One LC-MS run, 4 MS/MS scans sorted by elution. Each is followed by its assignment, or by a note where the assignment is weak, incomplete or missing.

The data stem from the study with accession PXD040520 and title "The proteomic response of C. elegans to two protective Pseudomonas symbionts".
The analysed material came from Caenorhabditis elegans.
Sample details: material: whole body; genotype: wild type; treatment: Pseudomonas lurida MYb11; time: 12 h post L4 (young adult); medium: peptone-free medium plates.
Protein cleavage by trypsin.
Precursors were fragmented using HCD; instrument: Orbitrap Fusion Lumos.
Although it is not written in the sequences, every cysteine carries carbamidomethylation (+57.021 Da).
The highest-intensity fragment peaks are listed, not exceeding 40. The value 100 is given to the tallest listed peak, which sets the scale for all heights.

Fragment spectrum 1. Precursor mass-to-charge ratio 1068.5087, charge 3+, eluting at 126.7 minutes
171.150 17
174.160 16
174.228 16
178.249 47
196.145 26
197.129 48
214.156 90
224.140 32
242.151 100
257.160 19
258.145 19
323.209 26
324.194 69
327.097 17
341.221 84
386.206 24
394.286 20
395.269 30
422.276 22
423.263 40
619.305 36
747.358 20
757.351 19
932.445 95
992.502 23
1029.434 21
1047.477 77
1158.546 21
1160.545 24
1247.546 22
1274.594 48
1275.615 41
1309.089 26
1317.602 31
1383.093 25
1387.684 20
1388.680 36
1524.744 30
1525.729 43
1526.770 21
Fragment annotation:
619.31  y5+
747.36  y6+
932.45  y8+
1047.48  y9+
1160.55  y10+
1274.59  y11+
1387.68  y12+
1524.74  y13+
1158.55  y20++
242.15  b2+
341.22  b3+
257.16  y2-H2O+
258.15  y2-NH3+
386.21  y3-H2O+
224.14  b2-H2O+
323.21  b3-H2O+
324.19  b3-NH3+
422.28  b4-H2O+
423.26  b4-NH3+
214.16  a2+
Rank 1: QLVVMGEMNYGENTIHININ[+0.9840]GQQSQEQK
Est. probability: 90%
Elemental formula: C134H215N39O48S2 | Matched intensity: 62%

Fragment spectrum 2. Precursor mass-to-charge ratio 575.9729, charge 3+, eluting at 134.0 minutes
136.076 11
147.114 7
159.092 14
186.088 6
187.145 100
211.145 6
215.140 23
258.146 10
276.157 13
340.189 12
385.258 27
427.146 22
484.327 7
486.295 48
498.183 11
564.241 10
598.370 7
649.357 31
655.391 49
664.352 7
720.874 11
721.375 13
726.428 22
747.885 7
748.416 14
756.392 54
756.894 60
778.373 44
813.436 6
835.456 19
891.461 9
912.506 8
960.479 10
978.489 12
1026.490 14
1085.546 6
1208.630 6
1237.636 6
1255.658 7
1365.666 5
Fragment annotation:
147.11  y1+
276.16  y2+
486.30  y4+
649.36  y5+
835.46  y7+
1085.55  y9+
1255.66  y11+
720.87  y13++
756.39  y14++
215.14  b2+
778.37  b8+
891.46  b9+
978.49  b10+
258.15  y2-H2O+
1237.64  y11-H2O+
747.89  y14-NH3++
960.48  b10-H2O+
187.15  a2+
186.09  internal AN
211.15  internal PL
340.19  internal PLE
136.08  Imm-Y
721.38  y13++ isotope
756.89  y14++ isotope
Rank 1: TLANAGLDLSVYPLEK with a sodium ion in place of a proton (+21.982 Da); the site is not settled
Est. probability: 90%

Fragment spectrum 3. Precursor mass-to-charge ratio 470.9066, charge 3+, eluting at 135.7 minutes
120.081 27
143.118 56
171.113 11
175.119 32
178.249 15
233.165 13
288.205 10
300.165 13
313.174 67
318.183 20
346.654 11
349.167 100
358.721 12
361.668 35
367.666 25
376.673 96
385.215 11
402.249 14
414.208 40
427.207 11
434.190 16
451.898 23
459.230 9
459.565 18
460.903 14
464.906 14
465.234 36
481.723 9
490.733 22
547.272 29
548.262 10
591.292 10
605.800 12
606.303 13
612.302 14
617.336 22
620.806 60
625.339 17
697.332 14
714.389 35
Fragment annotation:
175.12  y1+
288.21  y2+
402.25  y3+
617.34  y5+
714.39  y6+
434.19  y7++
490.73  y8++
547.27  y9++
620.81  y10++
414.21  y10+++
171.11  b2+
318.18  b3+
697.33  b6+
385.22  y3-NH3+
481.72  y8-H2O++
612.30  y10-NH3++
300.17  b3-H2O+
143.12  a2+
464.91  p-H2O+++
465.23  p-NH3+++
120.08  Imm-F
Rank 1: GLFIIDPSQNLR with a calcium ion in place of two protons (+37.947 Da); the site is not settled
Est. probability: 90%

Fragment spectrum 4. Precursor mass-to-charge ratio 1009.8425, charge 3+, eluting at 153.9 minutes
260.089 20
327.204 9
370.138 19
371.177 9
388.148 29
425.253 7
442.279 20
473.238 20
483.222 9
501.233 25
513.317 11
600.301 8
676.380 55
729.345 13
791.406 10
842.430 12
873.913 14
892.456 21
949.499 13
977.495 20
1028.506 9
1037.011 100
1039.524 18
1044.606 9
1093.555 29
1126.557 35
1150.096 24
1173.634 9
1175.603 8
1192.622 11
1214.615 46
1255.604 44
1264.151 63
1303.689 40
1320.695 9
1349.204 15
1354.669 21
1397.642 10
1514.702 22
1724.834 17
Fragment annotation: nothing assigned
Rank 1: unknown